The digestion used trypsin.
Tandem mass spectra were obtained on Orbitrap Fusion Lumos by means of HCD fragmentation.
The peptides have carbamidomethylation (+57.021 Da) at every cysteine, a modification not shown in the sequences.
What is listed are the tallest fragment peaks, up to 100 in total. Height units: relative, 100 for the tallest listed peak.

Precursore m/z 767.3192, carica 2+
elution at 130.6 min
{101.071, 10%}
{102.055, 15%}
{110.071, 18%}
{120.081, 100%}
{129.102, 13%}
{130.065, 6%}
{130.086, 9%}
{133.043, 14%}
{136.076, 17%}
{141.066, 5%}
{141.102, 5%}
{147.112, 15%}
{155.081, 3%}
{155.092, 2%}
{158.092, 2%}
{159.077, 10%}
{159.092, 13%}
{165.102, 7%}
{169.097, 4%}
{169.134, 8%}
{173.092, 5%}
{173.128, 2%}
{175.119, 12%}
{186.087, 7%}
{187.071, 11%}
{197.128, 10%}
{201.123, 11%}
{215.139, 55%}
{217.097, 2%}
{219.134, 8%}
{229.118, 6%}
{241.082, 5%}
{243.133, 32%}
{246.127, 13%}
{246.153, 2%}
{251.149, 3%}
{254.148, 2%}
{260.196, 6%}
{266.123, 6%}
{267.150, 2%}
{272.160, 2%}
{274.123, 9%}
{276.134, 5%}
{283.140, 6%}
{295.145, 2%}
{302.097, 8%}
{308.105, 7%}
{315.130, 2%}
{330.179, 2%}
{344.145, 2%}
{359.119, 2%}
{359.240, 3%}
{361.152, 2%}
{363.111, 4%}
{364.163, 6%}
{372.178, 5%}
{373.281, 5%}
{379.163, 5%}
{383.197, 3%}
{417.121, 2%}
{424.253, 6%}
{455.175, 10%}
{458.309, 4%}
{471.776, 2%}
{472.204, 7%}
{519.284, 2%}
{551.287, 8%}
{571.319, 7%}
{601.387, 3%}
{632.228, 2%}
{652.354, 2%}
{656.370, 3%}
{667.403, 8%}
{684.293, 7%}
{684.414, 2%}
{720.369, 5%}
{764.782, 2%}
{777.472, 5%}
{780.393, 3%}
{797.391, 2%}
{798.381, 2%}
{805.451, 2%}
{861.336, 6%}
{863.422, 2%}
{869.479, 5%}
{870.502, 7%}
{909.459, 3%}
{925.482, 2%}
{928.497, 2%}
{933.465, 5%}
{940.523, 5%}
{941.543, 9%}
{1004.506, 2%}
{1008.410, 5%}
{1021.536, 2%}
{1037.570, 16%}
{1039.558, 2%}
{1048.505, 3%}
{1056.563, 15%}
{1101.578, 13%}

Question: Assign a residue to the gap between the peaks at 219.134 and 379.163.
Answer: The observed gap, 160.029, agrees with the residue mass of cysteine (C) with carbamidomethylation, 160.031.

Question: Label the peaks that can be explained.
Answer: 219.134 = y(2), 379.163 = y(3), 359.119 = b(3), 472.204 = b(4), 632.228 = b(5), 861.336 = b(7), 1008.410 = b(8), 201.123 = y(2)-18, 361.152 = y(3)-18, 455.175 = b(4)-17, 101.071 = a(1), 344.145 = internal DDL, 120.081 = imm F, 133.043 = imm C(cam)

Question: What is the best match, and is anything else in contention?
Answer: QDDLCTQFFCLS [almost certain]